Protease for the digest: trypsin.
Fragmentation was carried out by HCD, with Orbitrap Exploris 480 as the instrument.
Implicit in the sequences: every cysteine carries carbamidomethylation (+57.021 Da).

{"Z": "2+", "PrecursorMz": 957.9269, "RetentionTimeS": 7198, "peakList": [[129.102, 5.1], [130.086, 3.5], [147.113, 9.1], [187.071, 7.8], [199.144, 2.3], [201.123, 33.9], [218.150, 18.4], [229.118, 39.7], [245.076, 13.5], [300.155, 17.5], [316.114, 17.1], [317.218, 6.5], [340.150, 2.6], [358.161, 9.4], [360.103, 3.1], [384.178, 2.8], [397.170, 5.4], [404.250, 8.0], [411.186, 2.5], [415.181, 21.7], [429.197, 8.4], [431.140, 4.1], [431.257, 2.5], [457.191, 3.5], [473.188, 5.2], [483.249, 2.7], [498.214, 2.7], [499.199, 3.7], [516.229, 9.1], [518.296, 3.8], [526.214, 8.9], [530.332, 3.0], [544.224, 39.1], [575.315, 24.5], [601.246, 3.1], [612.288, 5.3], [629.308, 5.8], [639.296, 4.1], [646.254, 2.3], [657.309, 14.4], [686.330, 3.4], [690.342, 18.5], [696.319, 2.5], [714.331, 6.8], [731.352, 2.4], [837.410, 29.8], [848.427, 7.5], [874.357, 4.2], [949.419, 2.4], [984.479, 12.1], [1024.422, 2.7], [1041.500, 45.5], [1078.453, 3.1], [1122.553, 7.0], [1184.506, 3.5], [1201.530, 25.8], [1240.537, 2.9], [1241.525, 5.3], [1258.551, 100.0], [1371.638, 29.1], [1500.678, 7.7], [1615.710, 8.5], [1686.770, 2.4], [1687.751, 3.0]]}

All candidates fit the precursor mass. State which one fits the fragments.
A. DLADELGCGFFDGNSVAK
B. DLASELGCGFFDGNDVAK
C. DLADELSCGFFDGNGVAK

DLADELGCGFFDGNSVAK, labeled A. Totals of matched b and y ions: 23 for A, 10 for B and 14 for C.

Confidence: 99%
Fragment annotation: 1258.551 = y12, 1041.500 = y10, 229.118 = b2, 544.224 = b5, 201.123 = a2, 837.410 = y8, 1371.638 = y13, 1201.530 = y11, 575.315 = y6, 415.181 = b4, 690.342 = y7, 218.150 = y2, 300.155 = b3, 316.114 = int ADE, 657.309 = b6, 245.076 = int DE, 984.479 = y9, 358.161 = int DEL, 516.229 = a5, 147.113 = y1, 526.214 = b5-H2O, 1615.710 = y15, 429.197 = int LADE, 404.250 = y4, 187.071 = int AD, 1500.678 = y14, 714.331 = b7, 317.218 = y3, 397.170 = b4-H2O, 1241.525 = y12-NH3, 129.102 = y1-H2O, 874.357 = b8, 639.296 = b6-H2O, 518.296 = y5, 130.086 = y1-NH3, 1184.506 = y11-NH3, 1078.453 = b10, 1240.537 = y12-H2O, 340.150 = int DEL-H2O, 696.319 = b7-H2O, 949.419 = precursor-NH3^2